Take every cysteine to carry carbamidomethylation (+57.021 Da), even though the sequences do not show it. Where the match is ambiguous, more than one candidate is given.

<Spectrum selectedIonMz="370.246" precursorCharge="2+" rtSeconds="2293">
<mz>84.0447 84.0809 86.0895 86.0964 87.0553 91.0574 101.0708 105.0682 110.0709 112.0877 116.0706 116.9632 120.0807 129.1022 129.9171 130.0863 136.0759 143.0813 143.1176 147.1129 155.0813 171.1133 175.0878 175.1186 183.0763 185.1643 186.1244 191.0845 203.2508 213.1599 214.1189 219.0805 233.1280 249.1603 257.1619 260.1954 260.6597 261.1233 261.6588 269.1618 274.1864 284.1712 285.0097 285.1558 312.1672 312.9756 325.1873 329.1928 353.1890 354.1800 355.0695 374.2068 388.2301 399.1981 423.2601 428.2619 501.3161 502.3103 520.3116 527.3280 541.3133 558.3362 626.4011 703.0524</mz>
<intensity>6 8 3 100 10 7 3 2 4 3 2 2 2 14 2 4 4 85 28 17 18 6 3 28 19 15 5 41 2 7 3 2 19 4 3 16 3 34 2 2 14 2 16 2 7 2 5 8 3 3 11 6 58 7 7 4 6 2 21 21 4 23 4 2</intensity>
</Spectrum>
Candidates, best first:
  IVVVPGR (98%)
Modifications: none | Chemical formula: C34H62N10O8 | Calculated monoisotopic mass: 738.4752 Da | Backbone bonds with an ion: 5 of 6 | Organism: Cupriavidus metallidurans | Order not shown by the fragments: P5-G6
Labelled peaks: 86.0964 [imm(L/I)]; 175.1186 [y1]; 527.3280 [y5]; 185.1643 [a2]; 329.1928 [y3]; 312.1672 [y3-NH3]; 213.1599 [b2]; 428.2619 [y4]; 626.4011 [y6]; 112.0877 [imm(R-NH3)]

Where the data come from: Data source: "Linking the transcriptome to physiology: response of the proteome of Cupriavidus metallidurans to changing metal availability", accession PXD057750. Species: Cupriavidus metallidurans CH34. Sample conditions: medium: Tris-buffered mineral salt medium with sodium gluconate. The enzyme used for digestion was trypsin. MS/MS on Orbitrap Exploris 480, fragmentation by HCD.